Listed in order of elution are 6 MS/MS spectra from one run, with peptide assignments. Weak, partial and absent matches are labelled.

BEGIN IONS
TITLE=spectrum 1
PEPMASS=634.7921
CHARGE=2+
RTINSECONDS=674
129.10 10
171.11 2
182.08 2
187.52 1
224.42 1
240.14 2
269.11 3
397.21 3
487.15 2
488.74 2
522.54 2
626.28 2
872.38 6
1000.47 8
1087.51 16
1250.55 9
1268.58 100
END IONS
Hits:
1. KENEENQKSY (prob. 0.90)
Modified residues: none
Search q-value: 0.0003
What each peak is:
y(1) 182.08
b(2)-H2O 240.14
y(2) 269.11
y(3) 397.21
p-NH3 2+ 626.28
b(7) 872.38
b(8) 1000.47
b(9) 1087.51
p 1268.58

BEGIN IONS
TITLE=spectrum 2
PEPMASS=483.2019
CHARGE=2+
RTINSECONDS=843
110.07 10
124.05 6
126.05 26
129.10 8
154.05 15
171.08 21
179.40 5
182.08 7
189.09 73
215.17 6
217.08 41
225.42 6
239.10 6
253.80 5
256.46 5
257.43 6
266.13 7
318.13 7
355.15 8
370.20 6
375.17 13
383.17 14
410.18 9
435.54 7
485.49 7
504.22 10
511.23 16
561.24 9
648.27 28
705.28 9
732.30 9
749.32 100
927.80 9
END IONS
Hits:
1. SETSGHQGY (prob. 0.99)
Modified residues: none
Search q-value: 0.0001
What each peak is:
H immonium 110.07
y(1) 182.08
a(2) 189.09
b(2) 217.08
y(2) 239.10
internal HQ 266.13
b(3) 318.13
b(7)-H2O 2+ 355.15
y(7) 2+ 375.17
internal TSGH 383.17
internal SGHQ 410.18
y(4) 504.22
y(5) 561.24
y(6) 648.27
y(7)-NH3 732.30
y(7) 749.32

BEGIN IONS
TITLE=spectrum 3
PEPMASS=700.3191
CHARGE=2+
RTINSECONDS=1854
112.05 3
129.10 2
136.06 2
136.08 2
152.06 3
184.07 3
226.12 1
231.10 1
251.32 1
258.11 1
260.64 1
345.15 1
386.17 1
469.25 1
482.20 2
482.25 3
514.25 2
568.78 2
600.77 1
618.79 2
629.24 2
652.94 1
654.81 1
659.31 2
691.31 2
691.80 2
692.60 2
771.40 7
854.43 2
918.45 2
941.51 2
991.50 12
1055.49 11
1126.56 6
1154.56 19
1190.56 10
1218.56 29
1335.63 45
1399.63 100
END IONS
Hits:
1. RELEKDM[+15.9949]HYY (prob. 0.90)
Modified residues: oxidation on M7
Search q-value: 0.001
What each peak is:
Y immonium 136.08
y(2) 345.15
y(3) 482.20
b(9)-H2O 2+ 600.77
y(4) 629.24
p-H2O 2+ 691.31
p-NH3 2+ 691.80
b(6) 771.40
b(7)-CH4SO 854.43
b(7) 918.45
b(8) 1055.49
b(9)-CH4SO 1154.56
a(9) 1190.56
b(9) 1218.56
p 1399.63

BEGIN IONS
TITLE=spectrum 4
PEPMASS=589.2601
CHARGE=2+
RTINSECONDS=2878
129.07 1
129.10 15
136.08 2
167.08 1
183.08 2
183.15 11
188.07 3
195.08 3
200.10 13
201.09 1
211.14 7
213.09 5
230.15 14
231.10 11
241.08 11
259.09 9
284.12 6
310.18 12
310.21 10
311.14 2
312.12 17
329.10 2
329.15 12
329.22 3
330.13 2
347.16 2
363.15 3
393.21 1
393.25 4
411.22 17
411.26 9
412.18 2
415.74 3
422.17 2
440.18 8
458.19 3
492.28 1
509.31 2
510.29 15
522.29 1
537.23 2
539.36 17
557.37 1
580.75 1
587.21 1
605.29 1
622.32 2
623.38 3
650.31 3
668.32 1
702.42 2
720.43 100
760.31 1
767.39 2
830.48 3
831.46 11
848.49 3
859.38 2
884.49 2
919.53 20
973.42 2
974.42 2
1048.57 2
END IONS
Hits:
1. KENDSGEVNW (prob. 0.90)
Modified residues: none
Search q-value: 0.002
What each peak is:
a(2) 230.15
p-NH3 2+ 580.75
b(7) 760.31
b(8) 859.38
b(9) 973.42
Likely also present: EEAQPIVTKY, charge 2, m/z 589.31; its peaks: b(2) 259.09, y(2) 310.18, b(3) 330.13, y(3) 411.22, b(4) 458.19, y(4) 510.29, y(5) 623.38, b(6) 668.32, y(6) 720.43, b(7) 767.39, y(7) 848.49, y(8) 919.53, y(9) 1048.57

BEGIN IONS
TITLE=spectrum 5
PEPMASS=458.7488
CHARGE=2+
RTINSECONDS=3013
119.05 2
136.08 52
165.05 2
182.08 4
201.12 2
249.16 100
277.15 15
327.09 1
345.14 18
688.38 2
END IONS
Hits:
1. VEGAGVKAW (prob. 0.60)
What each peak is:
a(2) 201.12
y(7) 688.38

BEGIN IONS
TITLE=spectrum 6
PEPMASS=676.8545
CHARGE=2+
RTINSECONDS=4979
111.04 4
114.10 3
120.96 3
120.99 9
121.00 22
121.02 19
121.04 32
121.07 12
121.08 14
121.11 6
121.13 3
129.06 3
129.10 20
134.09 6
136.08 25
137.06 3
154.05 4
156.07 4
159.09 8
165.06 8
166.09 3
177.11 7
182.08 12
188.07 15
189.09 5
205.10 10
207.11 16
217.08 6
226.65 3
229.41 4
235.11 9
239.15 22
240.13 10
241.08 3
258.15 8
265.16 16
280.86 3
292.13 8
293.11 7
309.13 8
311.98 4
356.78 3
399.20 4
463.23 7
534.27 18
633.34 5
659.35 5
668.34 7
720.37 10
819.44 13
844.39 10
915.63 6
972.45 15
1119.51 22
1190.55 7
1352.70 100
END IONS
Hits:
1. KEYWLVKNSW (prob. 0.99)
Modified residues: none
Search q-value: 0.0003
What each peak is:
Y immonium 136.08
W immonium 159.09
y(1) 205.10
b(2)-H2O 240.13
b(2) 258.15
y(2) 292.13
y(4) 534.27
y(5) 633.34
p-NH3 2+ 668.34
b(5) 720.37
b(6) 819.44
p 1352.70

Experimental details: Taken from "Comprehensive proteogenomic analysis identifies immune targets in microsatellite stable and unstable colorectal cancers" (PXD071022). Sample species: Homo sapiens. The sample: material: primary tumor tissue (sigmoid colon); clinical group: colon adenocarcinoma; extract: HLA class I peptides (W6/32 immunoprecipitation). These peptides were analyzed without prior protease digestion. Run on Orbitrap Ascend.